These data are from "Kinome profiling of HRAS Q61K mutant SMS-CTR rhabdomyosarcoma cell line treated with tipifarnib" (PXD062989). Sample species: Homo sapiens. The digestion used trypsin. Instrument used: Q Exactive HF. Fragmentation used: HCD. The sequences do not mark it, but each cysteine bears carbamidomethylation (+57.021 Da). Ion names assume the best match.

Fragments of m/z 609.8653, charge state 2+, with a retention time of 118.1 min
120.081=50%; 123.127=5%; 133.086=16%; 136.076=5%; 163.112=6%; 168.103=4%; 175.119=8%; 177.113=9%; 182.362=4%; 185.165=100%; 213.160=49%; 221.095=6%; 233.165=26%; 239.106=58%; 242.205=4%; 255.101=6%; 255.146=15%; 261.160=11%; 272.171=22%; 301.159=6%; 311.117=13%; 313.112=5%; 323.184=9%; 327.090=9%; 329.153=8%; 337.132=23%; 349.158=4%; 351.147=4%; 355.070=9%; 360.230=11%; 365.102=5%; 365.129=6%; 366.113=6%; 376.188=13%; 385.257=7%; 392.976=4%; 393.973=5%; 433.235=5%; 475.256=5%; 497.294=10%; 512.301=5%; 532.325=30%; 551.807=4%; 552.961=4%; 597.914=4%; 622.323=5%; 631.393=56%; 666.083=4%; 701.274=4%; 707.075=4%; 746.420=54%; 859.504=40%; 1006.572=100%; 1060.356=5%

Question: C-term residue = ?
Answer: Arginine (R).

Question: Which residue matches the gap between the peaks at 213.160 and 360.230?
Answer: The difference is 147.070, which corresponds to phenylalanine (F), residue mass 147.068.

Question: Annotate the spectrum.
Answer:
| m/z | ion |
|---|---|
| 120.081 | imm F |
| 175.119 | y1 |
| 185.165 | a2 |
| 213.160 | b2 |
| 233.165 | internal-IF-CO |
| 255.146 | y2-NH3 |
| 261.160 | internal-IF |
| 272.171 | y2 |
| 360.230 | b3 |
| 376.188 | internal-FLD |
| 385.257 | y3 |
| 475.256 | internal-FLDV |
| 532.325 | y4 |
| 631.393 | y5 |
| 746.420 | y6 |
| 859.504 | y7 |
| 1006.572 | y8 |

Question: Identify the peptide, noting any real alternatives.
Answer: VIFLDVFLPR (confident)

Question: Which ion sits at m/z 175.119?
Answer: That peak, m/z 175.119, is y1: the last residue (R), charge 1+.

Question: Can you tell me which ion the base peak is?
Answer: m/z 1006.572 is labelled y8, which refers to the last 8 residues (FLDVFLPR), charge 1+.

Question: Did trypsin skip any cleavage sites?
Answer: None.

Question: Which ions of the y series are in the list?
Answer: y1, y2, y3, y4, y5, y6, y7 and y8.